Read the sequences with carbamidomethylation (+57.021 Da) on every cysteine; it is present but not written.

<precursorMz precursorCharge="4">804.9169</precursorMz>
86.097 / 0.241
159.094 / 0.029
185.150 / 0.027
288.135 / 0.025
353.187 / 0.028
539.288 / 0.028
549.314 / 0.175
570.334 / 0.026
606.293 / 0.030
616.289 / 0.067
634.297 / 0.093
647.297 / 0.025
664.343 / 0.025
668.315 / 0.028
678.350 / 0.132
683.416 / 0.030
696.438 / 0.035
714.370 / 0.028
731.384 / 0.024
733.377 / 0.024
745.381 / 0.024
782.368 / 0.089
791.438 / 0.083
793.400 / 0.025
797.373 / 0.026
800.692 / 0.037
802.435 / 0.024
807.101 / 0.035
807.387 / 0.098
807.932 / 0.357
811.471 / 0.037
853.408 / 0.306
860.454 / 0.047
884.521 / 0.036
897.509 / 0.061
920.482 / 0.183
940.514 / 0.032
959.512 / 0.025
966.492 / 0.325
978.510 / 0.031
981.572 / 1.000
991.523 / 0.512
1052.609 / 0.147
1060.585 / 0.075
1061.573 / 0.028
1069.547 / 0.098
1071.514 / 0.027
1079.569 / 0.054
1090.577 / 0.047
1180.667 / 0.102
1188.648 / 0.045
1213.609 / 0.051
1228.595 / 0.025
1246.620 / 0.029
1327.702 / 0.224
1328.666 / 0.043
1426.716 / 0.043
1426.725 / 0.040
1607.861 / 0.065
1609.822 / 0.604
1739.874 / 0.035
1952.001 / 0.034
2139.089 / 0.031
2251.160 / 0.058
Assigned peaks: 539.29 (y_4) | 668.32 (y_5) | 782.37 (y_6) | 853.41 (y_7) | 966.49 (y_8) | 1079.57 (y_9) | 353.19 (b_3) | 1952.00 (b_17) | 1069.55 (b_18^2) | 2251.16 (b_19) | 1061.57 (y_9-18) | 1071.51 (b_10-18) | 86.10 (imm(L/I)) | 159.09 (imm(W))
ID: [-17.0265]-QQIVTADHNVHKEQILNWLLANETYQK
Confidence: probable, 90%
PTMs: cyclisation to pyroglutamate on the N-terminus
Calculated monoisotopic mass: 3215.6364 Da
Matched intensity: 21%

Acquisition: organism=Pseudomonas fluorescens. Conditions of this sample: material: cells; medium: BHI broth; time: 24 h growth; extract: whole-cell lysate, tryptic digest. Peptides were generated by digestion with trypsin. Instrument: TripleTOF 6600.